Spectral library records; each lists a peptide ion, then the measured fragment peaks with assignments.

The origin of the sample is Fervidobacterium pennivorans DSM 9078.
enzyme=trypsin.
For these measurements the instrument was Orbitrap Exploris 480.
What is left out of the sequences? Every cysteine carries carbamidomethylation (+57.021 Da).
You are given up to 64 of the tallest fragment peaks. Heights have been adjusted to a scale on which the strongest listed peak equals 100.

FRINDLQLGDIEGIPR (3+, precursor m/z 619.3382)
120.081(32) [imm F]  129.102(20)  136.075(11)  147.113(8)  159.092(8)  171.112(6) [int. LG]
175.118(13) [y1]  197.128(5)  199.180(8)  201.123(14) [int. DL-CO]  214.155(6) [int. LQ-CO]  215.139(6) [int. IE-CO]
226.530(6)  226.562(26)  227.175(4)  229.118(5) [int. DL]  242.149(4) [int. LQ]  243.134(5) [int. IE]
248.160(5)  255.145(25) [y2-NH3]  272.171(37) [y2]  286.139(17) [int. LGD]  287.147(8) [b2-NH3]  288.133(13)
304.176(5) [b2]  323.669(11) [b5++]  333.191(22)  357.700(6)  366.215(22)  380.209(7) [b6++]
397.171(5)  442.277(67) [y4]  444.239(5) [b7++]  460.248(8)  531.300(5) [b4]  553.310(7) [y5-H2O]
569.792(5)  571.319(72) [y5]  575.270(7)  612.337(5)  626.335(8)  646.329(95) [b5]
684.402(37) [y6]  690.303(16)  739.420(7)  740.409(6)  759.414(49) [b6]  776.438(6)
799.429(27) [y7]  821.342(12)  856.451(100) [y8]  859.470(15)  887.472(78) [b7]  935.534(8)
969.536(44) [y9]  972.559(9) [a8]  1000.559(5) [b8]  1057.575(4) [b9]  1058.581(5) [b9 isotope]  1080.563(6) [y10-NH3]
1097.590(5) [y10]  1116.548(6)  1155.585(7) [b10-NH3]  1172.604(34) [b10]
How sure: 99%

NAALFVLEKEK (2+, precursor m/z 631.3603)
120.081(84) [imm F]  129.102(98) [y1-H2O]  130.086(12) [y1-NH3]  136.076(80)  141.066(15)  143.118(16)
147.113(20) [y1]  157.134(53)  158.092(70) [a2]  169.097(12)  171.113(16)  175.119(21)
183.149(20)  185.128(30)  186.087(100) [b2]  186.121(23)  187.108(15)  211.144(14)
215.102(19)  226.561(12)  229.129(18) [a3]  240.098(15) [b3-NH3]  240.134(16)  257.124(79) [b3]
262.119(31)  265.086(43)  276.167(84)  285.156(19)  299.171(22)  339.240(12)
370.206(22) [b4]  377.146(16)  391.194(13)  404.250(19) [y3]  425.215(14)  476.213(12)
533.294(15) [y4]  577.258(18)  594.222(13)  625.333(16)  646.378(28) [y5]  657.854(17)
658.356(24)  669.330(13)  676.325(16)  682.351(32)  745.440(43) [y6]  746.429(22)
750.364(16)  772.394(35)  783.398(28)  784.402(32)  861.440(27)  863.447(21)
892.514(78) [y7]  936.477(12)  953.502(11)  954.508(15)  976.470(40)  992.480(23)
993.481(35)  1005.596(47) [y8]  1076.635(36) [y9]  1078.591(12)
How sure: 99%

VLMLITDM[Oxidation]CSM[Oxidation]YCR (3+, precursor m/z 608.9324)
120.081(30)  129.102(40)  133.043(9) [imm C(cam)]  136.076(67) [imm Y]  147.112(8)  159.092(12)
171.149(7)  175.119(29) [y1]  185.165(100) [a2]  186.124(20)  187.144(8)  199.144(8)
199.180(29)  201.124(6)  213.160(74) [b2]  214.119(8)  215.140(10)  217.082(7)
217.137(55)  226.533(20)  226.564(60)  227.175(31)  229.155(7)  245.131(39)
283.147(8)  312.155(7)  326.244(17)  327.247(21)  335.149(12) [y2]  344.199(13) [b3]
358.215(12) [int. LML]  383.217(6)  457.281(10) [b4]  494.215(6)  498.212(21) [y3]  545.233(8)
579.363(15)  581.250(11) [y4-CH4SO]  596.216(9)  618.253(7)  637.345(7)  645.248(14) [y4]
651.349(16)  668.283(20) [y5-CH4SO]  679.355(11)  732.278(28) [y5]  764.440(6)  765.444(28)
780.387(12)  792.436(11)  828.307(21) [y6-CH4SO]  832.393(9)  867.394(6)  878.522(14)
892.302(20) [y6]  929.376(6)  975.354(10)  1039.355(6) [y7]  1090.381(7)  1127.425(13)
1154.362(6) [y8]  1191.426(25) [y9-CH4SO]  1240.505(6)  1255.420(16) [y9]
How sure: 99%